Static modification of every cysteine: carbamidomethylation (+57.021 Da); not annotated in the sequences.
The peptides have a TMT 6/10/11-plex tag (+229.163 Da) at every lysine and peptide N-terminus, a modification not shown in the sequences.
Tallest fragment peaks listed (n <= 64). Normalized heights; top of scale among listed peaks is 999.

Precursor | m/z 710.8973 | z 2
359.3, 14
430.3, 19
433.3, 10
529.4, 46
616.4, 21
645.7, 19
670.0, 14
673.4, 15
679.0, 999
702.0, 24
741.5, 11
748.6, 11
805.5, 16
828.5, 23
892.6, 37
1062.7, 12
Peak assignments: 430.3 (b2) | 433.3 (y2) | 529.4 (b3) | 616.4 (b4) | 673.4 (b5) | 702.0 (precursor-H2O^2+) | 892.6 (y7)
Putative peptide: EAVSGPM(ox)AGK, probable
Molecular formula: C55[13C]8H107N13[15N]2O19S; Calculated monoisotopic mass: 1419.7797 Da; Precursor mass error: +0.2 ppm; Bonds covered: 5 of 9; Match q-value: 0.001; From protein: Uncharacterized protein FLJ45252 (Q6ZSR9); Observed mass: 1419.780 Da; Order taken from the database: E1-A2, P6-A8, G9-K10

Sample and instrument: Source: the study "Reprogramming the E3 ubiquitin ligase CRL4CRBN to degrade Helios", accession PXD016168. Sample from Homo sapiens. Experimental condition: run type: fraction series; strain: Jurkat; material: cells; health: T-cell acute lymphoblastic leukemia cell line; time: 4 hours; tmt channels: vehicle (DMSO) x3, ALV1 1 µM, ALV2 1 µM; fraction: 18. Enzymatic digestion was performed using trypsin. Acquisition details: instrument Orbitrap Fusion Lumos, fragmentation CID. Fragment tolerance: 0.5 m/z.